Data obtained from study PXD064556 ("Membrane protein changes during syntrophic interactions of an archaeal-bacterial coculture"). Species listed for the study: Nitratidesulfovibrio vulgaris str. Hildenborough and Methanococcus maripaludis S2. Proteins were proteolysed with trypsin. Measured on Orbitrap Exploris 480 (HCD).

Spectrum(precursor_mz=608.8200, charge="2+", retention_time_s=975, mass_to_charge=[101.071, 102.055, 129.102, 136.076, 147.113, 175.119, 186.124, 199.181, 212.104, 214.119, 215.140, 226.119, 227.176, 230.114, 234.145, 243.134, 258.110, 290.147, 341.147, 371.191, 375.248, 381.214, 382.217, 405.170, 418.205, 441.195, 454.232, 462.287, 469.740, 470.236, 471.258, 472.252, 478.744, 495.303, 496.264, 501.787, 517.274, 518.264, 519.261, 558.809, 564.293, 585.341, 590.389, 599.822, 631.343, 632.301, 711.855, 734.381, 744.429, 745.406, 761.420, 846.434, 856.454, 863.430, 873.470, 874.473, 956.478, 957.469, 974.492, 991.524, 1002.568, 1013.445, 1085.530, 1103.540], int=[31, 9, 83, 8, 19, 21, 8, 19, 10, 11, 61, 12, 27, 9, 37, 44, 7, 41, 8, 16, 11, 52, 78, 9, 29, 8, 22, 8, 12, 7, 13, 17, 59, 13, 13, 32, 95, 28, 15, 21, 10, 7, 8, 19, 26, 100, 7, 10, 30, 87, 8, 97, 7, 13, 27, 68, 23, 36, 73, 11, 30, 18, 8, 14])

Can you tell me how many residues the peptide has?
The peptide is 10 residues long.

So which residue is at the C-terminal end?
E, glutamate.

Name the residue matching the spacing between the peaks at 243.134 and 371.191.
That is a gap of 128.057, so it matches glutamine (Q) (residue mass 128.059).

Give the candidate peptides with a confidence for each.
1) LEQTIDVRNE, 90%

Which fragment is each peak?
[(101.071, "Q immonium"), (102.055, "E immonium"), (215.140, "a2"), (243.134, "b2"), (371.191, "b3"), (418.205, "y3"), (454.232, "b4-H2O"), (478.744, "y8-H2O²⁺"), (517.274, "y4"), (632.301, "y5"), (846.434, "y7"), (956.478, "y8-H2O"), (957.469, "y8-NH3"), (974.492, "y8"), (1085.530, "y9-H2O"), (1103.540, "y9")]

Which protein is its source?
Adenylosuccinate synthetase (purA, Q6LXC0, Methanococcus maripaludis), residues 329 to 338.

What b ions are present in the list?
b2 and b3.

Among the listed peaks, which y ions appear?
y3, y4, y5, y7, y8 and y9.

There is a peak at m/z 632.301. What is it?
m/z 632.301 is y5: the last 5 residues (DVRNE), charge 1+.